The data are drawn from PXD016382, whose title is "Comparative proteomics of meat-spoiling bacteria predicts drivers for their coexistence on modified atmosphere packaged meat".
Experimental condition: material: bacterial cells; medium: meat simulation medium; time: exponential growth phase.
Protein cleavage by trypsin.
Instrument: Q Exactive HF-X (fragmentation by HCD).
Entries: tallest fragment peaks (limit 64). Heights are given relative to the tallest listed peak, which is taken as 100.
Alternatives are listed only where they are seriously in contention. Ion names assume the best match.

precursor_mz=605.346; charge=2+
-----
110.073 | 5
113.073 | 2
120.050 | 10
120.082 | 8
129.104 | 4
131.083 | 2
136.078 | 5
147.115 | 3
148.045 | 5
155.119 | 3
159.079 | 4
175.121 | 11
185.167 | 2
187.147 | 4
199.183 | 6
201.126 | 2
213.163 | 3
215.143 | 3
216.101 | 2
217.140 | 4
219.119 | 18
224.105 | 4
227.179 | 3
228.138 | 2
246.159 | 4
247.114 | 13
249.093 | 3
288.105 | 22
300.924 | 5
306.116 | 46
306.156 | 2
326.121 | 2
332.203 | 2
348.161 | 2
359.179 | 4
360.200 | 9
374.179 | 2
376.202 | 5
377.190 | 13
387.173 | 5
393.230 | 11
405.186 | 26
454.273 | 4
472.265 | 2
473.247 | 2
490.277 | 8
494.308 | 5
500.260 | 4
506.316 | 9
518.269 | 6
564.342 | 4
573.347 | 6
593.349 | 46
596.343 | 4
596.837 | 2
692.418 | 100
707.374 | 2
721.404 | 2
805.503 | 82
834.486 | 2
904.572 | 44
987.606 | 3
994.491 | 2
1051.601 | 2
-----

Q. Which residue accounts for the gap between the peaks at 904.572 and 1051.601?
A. That is a gap of 147.029, so it matches methionine (M) with oxidation (residue mass 147.035).

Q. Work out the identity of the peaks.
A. 175.121 y1, 246.159 y2, 393.230 y3, 506.316 y4, 593.349 y5, 692.418 y6, 805.503 y7, 904.572 y8, 1051.601 y9, 159.079 b2, 306.116 b3, 405.186 b4, 518.269 b5, 376.202 y3-NH3, 987.606 y9-CH4SO, 288.105 b3-H2O, 387.173 b4-H2O, 454.273 b5-CH4SO, 500.260 b5-H2O, 131.083 a2, 377.190 a4, 490.277 a5, 573.347 precursor-CH4SO++, 596.343 precursor-H2O++, 596.837 precursor-NH3++, 185.167 internal-VI-CO, 201.126 internal-SI, 213.163 internal-VI, 219.119 internal-M[Oxidation]V-CO, 247.114 internal-M[Oxidation]V, 249.093 internal-TM[Oxidation], 332.203 internal-IFA, 348.161 internal-TM[Oxidation]V, 360.200 internal-M[Oxidation]VI, 120.082 F immonium

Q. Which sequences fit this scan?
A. GTM[Oxidation]VIVSIFAR
Conf.: near certain, 99%
Competing matches: none in contention